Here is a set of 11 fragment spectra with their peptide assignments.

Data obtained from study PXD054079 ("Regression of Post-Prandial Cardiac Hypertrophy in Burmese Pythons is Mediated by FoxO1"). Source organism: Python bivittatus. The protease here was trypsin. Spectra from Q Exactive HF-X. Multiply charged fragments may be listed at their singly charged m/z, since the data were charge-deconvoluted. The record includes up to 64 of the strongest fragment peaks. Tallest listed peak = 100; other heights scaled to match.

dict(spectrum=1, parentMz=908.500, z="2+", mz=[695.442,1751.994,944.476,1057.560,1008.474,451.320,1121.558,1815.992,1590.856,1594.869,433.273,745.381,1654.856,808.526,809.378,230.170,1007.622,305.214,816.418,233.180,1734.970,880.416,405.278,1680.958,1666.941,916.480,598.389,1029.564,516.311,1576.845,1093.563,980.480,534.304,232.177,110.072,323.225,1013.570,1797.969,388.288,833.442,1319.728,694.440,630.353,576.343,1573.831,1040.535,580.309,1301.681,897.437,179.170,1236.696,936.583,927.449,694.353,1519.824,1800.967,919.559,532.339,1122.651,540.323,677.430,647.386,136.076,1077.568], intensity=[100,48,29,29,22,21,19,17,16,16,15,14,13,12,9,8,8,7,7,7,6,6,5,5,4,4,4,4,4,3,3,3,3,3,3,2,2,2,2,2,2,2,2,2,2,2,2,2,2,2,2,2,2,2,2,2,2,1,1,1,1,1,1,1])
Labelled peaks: 305.214 is tag ion, 405.278 is a1, 433.273 is b1, 451.320 is y1, 516.311 is b2-CH4SO, 580.309 is b2, 598.389 is y2, 630.353 is b3-CH4SO, 677.430 is y3-H2O, 694.353 is b3, 695.442 is y3, 745.381 is b4-CH4SO, 808.526 is y4, 809.378 is b4, 816.418 is b5-CH4SO, 880.416 is b5, 919.559 is y5-NH3, 936.583 is y5, 944.476 is b6-CH4SO, 980.480 is a6, 1007.622 is y6, 1008.474 is b6, 1057.560 is b7-CH4SO, 1093.563 is a7, 1121.558 is b7, 1122.651 is y7, 1236.696 is y8, 1301.681 is b9-CH4SO, 1319.728 is y9-CH4SO, 1815.992 is prec
Call: (+304.21)-QM(+15.99)NDAQIPFK(+304.21), probability 99%
Theoretical neutral mass: 1814.9846 Da | Bonds covered: 9 of 9

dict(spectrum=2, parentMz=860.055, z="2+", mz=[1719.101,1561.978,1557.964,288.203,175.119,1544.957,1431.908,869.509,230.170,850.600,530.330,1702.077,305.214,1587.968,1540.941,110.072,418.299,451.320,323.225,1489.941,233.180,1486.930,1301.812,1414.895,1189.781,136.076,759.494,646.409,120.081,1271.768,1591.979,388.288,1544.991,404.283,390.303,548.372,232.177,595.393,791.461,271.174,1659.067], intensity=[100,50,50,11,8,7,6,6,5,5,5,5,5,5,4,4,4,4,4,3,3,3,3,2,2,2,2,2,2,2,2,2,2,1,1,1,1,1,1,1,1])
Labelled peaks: 175.119 is y1, 271.174 is y2-NH3, 288.203 is y2, 305.214 is tag ion, 390.303 is a1, 418.299 is b1, 530.330 is y4, 595.393 is b5(2+), 850.600 is b2, 869.509 is y7, 1189.781 is b5, 1301.812 is y8, 1431.908 is b7, 1544.991 is b8, 1719.101 is prec
Call: (+304.21)-LK(+304.21)PLELELR, probability 99%
Theoretical neutral mass: 1718.0951 Da | Bonds covered: 5 of 8

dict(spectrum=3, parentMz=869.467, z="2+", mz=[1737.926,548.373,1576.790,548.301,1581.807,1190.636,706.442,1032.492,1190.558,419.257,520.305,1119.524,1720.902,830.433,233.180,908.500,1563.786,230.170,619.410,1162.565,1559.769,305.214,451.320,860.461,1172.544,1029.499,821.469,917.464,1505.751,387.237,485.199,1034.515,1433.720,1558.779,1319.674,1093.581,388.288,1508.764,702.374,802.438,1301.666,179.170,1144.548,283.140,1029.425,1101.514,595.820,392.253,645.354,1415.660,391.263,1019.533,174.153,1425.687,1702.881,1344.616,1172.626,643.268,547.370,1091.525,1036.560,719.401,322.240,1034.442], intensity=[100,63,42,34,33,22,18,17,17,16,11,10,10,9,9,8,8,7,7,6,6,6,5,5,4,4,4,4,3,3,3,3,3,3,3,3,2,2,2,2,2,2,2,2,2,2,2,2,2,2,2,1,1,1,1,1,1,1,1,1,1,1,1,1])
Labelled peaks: 283.140 is int. PGQ, 305.214 is tag ion, 391.263 is a1, 419.257 is b1, 451.320 is y1, 485.199 is int. PGQSD, 520.305 is a2, 548.301 is b2, 548.373 is y2, 595.820 is y9(2+), 619.410 is y3, 645.354 is b3, 702.374 is b4, 706.442 is y4, 802.438 is a5, 821.469 is y5, 830.433 is b5, 860.461 is prec-H2O(2+), 908.500 is y6, 917.464 is b6, 1019.533 is y7-NH3, 1032.492 is b7, 1036.560 is y7, 1091.525 is a8, 1093.581 is y8, 1101.514 is b8-H2O, 1119.524 is b8, 1162.565 is a9, 1172.544 is b9-H2O, 1172.626 is y9-H2O, 1190.558 is b9, 1190.636 is y9, 1301.666 is y10-H2O, 1319.674 is y10, 1737.926 is prec
Call: (+304.21)-NEPGQSDSAPK(+304.21), probability 99%
Theoretical neutral mass: 1736.9190 Da | Bonds covered: 10 of 10

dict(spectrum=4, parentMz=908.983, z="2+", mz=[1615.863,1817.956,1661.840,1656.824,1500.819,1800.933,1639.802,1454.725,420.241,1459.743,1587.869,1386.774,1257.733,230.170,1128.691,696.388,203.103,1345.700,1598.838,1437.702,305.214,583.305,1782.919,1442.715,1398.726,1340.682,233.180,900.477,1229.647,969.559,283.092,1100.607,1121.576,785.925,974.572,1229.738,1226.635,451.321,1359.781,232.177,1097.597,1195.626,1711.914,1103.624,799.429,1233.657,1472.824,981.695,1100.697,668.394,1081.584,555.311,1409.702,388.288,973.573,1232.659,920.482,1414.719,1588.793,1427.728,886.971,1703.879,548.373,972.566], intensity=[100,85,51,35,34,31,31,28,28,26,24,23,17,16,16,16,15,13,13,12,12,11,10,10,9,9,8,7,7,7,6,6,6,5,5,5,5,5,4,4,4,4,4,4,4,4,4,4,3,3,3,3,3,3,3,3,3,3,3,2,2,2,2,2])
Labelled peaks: 203.103 is y2, 305.214 is tag ion, 420.241 is b1, 555.311 is a2, 583.305 is b2, 668.394 is a3, 696.388 is b3, 799.429 is b8-NH3(2+), 900.477 is prec-NH3(2+), 1100.697 is a4, 1121.576 is y7, 1128.691 is b4, 1229.738 is a5, 1257.733 is b5, 1386.774 is b6, 1472.824 is a7, 1500.819 is b7, 1711.914 is b9
Call: (+304.21)-DYLK(+304.21)EENNPS, probability 99%
Theoretical neutral mass: 1815.9500 Da | Bonds covered: 9 of 9

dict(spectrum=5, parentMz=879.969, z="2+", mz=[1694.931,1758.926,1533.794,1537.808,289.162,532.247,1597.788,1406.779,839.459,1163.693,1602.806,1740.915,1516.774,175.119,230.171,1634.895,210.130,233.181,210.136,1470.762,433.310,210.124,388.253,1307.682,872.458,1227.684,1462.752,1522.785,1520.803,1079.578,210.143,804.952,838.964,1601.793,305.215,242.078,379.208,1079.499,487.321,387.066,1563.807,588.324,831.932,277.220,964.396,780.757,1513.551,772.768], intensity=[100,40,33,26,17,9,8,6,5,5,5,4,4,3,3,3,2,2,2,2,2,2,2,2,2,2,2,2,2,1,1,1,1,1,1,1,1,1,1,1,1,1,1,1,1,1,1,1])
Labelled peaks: 175.119 is y1, 289.162 is y3, 305.215 is tag ion, 487.321 is b2-CH4SO, 532.247 is y5, 1079.578 is y7, 1163.693 is b5-CH4SO, 1227.684 is b5, 1307.682 is y9, 1406.779 is b7-CH4SO, 1470.762 is b7, 1758.926 is prec
Call: (+304.21)-M(+15.99)VEK(+304.21)DQDGGR, probability 90%
Theoretical neutral mass: 1757.9227 Da | Bonds covered: 5 of 9

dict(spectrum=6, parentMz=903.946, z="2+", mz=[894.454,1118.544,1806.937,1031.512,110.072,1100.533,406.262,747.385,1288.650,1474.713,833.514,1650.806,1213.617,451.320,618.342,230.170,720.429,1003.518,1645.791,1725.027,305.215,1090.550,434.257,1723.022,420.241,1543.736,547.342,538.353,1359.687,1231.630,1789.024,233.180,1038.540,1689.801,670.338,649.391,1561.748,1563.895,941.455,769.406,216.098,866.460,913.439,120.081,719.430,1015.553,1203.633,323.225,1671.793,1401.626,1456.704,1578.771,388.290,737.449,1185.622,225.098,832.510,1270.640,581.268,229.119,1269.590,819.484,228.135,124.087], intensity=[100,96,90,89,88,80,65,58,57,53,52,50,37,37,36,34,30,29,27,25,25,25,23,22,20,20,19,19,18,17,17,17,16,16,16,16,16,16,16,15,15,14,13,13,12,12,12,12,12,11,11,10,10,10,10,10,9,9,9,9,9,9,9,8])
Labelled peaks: 110.072 is imm(H), 120.081 is imm(F), 216.098 is int. SQ, 225.098 is int. HS, 228.135 is y2-H2O, 229.119 is y2-NH3, 305.215 is tag ion, 406.262 is b1, 618.342 is b3, 747.385 is b4, 866.460 is a5, 894.454 is b5, 913.439 is y9, 1003.518 is a6, 1031.512 is b6, 1090.550 is a7, 1100.533 is b7-H2O, 1118.544 is b7, 1203.633 is a8, 1213.617 is b8-H2O, 1231.630 is b8, 1270.640 is b9-H2O, 1288.650 is b9, 1359.687 is b10, 1401.626 is y13, 1456.704 is b11-H2O, 1474.713 is b11, 1543.736 is b12-H2O, 1561.748 is b12, 1671.793 is b13-H2O, 1689.801 is b13
Call: (+304.21)-TPDEFHSLGADSQV, probability 99%
Theoretical neutral mass: 1805.8756 Da | Bonds covered: 12 of 13

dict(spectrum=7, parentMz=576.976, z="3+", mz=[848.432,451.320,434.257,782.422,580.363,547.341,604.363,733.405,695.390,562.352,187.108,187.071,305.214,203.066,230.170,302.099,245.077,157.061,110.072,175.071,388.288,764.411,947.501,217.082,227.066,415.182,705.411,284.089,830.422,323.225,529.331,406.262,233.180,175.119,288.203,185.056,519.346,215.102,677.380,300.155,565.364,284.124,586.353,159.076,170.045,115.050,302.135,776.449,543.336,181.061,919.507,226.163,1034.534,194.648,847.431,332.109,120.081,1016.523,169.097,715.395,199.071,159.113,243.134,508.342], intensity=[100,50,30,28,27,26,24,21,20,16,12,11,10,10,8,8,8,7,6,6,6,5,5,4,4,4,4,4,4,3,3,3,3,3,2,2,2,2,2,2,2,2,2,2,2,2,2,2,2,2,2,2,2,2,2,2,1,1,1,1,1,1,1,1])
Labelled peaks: 159.076 is int. GE-CO, 159.113 is int. VS-CO, 169.097 is int. VS-H2O, 175.071 is int. SD-CO, 185.056 is int. SD-H2O, 187.071 is int. GE, 187.108 is int. VS, 203.066 is int. SD, 215.102 is int. DV, 217.082 is int. ED-CO, 226.163 is y1(2+), 227.066 is int. ED-H2O, 245.077 is int. ED, 284.089 is int. GED-H2O, 284.124 is int. DVS-H2O, 300.155 is int. LGE, 302.099 is int. GED, 302.135 is int. DVS, 305.214 is tag ion, 332.109 is int. SDE, 406.262 is a1, 415.182 is int. LGED, 434.257 is b1, 451.320 is y1, 519.346 is a2, 529.331 is b2-H2O, 547.341 is b2, 562.352 is y2-H2O, 580.363 is y2, 586.353 is b3-H2O, 604.363 is b3, 677.380 is y3-H2O, 695.390 is y3, 705.411 is a4, 715.395 is b4-H2O, 733.405 is b4, 764.411 is y4-H2O, 782.422 is y4, 830.422 is b5-H2O, 848.432 is b5, 919.507 is a6, 947.501 is b6, 1016.523 is b7-H2O, 1034.534 is b7
Call: (+304.21)-ELGEDVSDEK(+304.21), probability 99%
Theoretical neutral mass: 1727.9075 Da | Bonds covered: 9 of 9

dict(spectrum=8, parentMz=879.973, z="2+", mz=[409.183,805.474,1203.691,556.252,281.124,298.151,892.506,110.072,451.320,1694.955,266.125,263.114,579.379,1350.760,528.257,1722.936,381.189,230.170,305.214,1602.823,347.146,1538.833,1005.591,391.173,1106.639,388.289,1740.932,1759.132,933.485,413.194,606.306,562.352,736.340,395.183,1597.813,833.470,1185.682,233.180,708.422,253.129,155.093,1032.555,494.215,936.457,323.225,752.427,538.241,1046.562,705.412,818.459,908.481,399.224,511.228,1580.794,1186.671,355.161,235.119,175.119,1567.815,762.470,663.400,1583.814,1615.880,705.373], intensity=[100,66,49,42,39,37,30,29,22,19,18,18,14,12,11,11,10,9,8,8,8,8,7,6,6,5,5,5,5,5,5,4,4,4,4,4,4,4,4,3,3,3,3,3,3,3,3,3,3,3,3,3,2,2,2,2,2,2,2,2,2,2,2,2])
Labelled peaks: 110.072 is imm(H), 253.129 is a2, 263.114 is b2-H2O, 266.125 is int. HQ, 281.124 is b2, 305.214 is tag ion, 355.161 is int. PEQ, 381.189 is a3, 391.173 is b3-H2O, 399.224 is int. PTLS, 409.183 is b3, 413.194 is int. HQF, 451.320 is y1, 528.257 is a4, 538.241 is b4-H2O, 556.252 is b4, 562.352 is y2-NH3, 579.379 is y2, 708.422 is y3, 736.340 is b6-H2O, 805.474 is y4, 892.506 is y5, 936.457 is b8-H2O, 1005.591 is y6, 1106.639 is y7, 1185.682 is y8-H2O, 1186.671 is y8-NH3, 1203.691 is y8, 1350.760 is y9, 1615.880 is y11
Call: (+42.01)-THQFPTLSPEQK(+304.21), probability 99%
Theoretical neutral mass: 1757.9273 Da | Bonds covered: 11 of 11

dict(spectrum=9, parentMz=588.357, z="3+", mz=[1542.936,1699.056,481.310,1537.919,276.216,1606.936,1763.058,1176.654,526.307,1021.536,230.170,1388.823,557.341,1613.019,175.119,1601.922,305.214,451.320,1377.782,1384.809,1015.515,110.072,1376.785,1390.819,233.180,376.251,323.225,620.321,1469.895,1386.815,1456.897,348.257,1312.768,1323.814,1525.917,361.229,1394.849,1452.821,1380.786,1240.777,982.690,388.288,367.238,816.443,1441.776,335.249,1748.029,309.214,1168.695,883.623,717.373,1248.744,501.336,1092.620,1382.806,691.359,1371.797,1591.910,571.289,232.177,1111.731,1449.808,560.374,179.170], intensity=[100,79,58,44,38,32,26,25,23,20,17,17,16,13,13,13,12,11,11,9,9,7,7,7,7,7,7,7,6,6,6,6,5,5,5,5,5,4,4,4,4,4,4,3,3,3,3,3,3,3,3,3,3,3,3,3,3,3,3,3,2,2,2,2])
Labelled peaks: 305.214 is tag ion, 348.257 is a1, 376.251 is b1, 451.320 is y1, 717.373 is b4-CH4SO, 816.443 is b5-CH4SO, 883.623 is y2, 982.690 is y3, 1111.731 is y4, 1240.777 is y5, 1248.744 is b6-CH4SO, 1323.814 is y6-CH4SO, 1763.058 is prec
Call: (+304.21)-AM(+15.99)EEVK(+304.21)K(+304.21), probability 90%
Theoretical neutral mass: 1762.0480 Da | Bonds covered: 6 of 6

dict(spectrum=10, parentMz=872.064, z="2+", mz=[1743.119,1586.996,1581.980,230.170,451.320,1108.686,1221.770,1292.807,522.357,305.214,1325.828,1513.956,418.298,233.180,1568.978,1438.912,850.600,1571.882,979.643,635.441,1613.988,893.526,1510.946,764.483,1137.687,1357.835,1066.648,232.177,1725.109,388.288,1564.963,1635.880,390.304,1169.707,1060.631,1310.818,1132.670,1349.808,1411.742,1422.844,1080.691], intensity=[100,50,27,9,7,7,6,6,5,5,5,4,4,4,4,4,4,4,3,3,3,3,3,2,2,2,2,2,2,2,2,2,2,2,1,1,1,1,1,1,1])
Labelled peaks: 305.214 is tag ion, 390.304 is a1, 418.298 is b1, 451.320 is y1, 522.357 is y2, 635.441 is y3, 764.483 is y4, 850.600 is b2, 893.526 is y5, 979.643 is b3, 1080.691 is a4, 1108.686 is b4, 1221.770 is b5, 1292.807 is b6, 1325.828 is y6, 1743.119 is prec
Call: (+304.21)-LK(+304.21)EEIAK(+304.21), probability 90%; alternatively (+304.21)-LK(+304.21)EELAK(+304.21), probability 10%
Leucine and isoleucine cannot be told apart here.
Theoretical neutral mass: 1742.1124 Da | Bonds covered: 6 of 6

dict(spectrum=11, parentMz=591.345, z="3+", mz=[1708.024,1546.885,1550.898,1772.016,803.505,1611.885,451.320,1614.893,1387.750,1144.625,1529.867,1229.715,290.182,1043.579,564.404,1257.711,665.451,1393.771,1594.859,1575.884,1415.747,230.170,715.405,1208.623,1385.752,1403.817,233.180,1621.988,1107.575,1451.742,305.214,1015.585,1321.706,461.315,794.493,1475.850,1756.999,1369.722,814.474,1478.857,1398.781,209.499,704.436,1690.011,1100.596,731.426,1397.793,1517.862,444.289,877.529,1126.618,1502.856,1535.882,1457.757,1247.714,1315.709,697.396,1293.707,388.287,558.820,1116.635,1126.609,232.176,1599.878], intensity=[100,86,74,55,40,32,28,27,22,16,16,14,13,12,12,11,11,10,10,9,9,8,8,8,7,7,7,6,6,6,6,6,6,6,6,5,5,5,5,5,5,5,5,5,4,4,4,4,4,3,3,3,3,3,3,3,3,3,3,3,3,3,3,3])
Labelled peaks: 305.214 is tag ion, 451.320 is y1, 461.315 is b1, 564.404 is y2, 665.451 is y3, 715.405 is b4-NH3, 794.493 is y4, 814.474 is b5-NH3, 877.529 is y5-CH4SO, 1043.579 is b7-CH4SO, 1107.575 is b7, 1144.625 is b8-CH4SO, 1208.623 is b8, 1247.714 is y9-CH4SO, 1257.711 is b9-CH4SO, 1293.707 is y9-H2O, 1321.706 is b9, 1772.016 is prec
Call: (+304.21)-RPSSVM(+15.99)ETIK(+304.21), probability 90%
Theoretical neutral mass: 1771.0159 Da | Bonds covered: 5 of 9